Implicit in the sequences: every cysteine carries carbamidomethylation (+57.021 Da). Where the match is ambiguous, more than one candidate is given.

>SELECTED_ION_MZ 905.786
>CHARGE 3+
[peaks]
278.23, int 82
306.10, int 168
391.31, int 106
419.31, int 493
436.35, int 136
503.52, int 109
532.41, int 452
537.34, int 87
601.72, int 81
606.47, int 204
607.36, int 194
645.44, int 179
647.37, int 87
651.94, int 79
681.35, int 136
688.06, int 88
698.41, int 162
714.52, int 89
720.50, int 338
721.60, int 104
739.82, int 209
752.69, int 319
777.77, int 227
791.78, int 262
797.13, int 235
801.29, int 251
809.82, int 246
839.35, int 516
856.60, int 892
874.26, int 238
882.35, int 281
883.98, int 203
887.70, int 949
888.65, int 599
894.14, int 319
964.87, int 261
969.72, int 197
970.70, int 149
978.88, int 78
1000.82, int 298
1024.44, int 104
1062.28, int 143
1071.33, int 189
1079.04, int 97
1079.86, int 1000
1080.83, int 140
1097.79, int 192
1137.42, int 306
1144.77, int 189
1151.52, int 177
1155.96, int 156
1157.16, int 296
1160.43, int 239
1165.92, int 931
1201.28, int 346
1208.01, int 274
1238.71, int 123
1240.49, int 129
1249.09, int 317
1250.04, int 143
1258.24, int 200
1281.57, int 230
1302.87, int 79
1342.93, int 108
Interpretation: AENAGDGTATK[+8.0142]VDK[+8.0142]EDQISATEAIEK[+8.0142] [99%]
Theoretical neutral mass: 2714.3309 Da | Intensity explained: 51% | Taxon: Staphylococcus aureus | Precursor neutral mass: 2714.336 Da
Annotated peaks: 681.35 -> y(6)-17 | 688.06 -> b(14)^2+ | 698.41 -> y(6) | 720.50 -> y(20)^3+ | 739.82 -> y(13)^2+ | 752.69 -> b(15)^2+ | 797.13 -> y(14)^2+ | 809.82 -> b(16)^2+ | 839.35 -> y(24)^3+ | 856.60 -> y(8) | 874.26 -> b(17)^2+ | 882.35 -> y(25)^3+ | 964.87 -> y(17)^2+ or b(19)-18^2+ | 969.72 -> y(9) | 970.70 -> y(9) iso1 | 1000.82 -> y(18)^2+ or b(20)-18^2+ | 1024.44 -> b(11) | 1079.86 -> y(20)^2+ | 1097.79 -> y(10) | 1137.42 -> y(21)^2+ | 1160.43 -> b(23)^2+ | 1165.92 -> y(22)^2+ | 1201.28 -> y(23)^2+ | 1238.71 -> b(13) | 1258.24 -> y(24)^2+ | 1281.57 -> b(25)^2+

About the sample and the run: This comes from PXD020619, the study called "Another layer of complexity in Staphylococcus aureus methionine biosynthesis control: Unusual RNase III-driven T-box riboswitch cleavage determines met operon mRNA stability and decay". In terms of species, the sample is from Staphylococcus aureus subsp. aureus str. Newman. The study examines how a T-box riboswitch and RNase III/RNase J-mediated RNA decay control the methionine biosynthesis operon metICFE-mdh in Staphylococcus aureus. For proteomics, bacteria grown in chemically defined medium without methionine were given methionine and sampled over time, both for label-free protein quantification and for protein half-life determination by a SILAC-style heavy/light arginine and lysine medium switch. The sample: strain: Newman; material: cells; medium: chemically defined medium without methionine; treatment: methionine addition after methionine deprivation; dose: 10 mM methionine. Cleavage enzyme: trypsin. Fragments were measured at unit resolution, so match them within 0.5 m/z.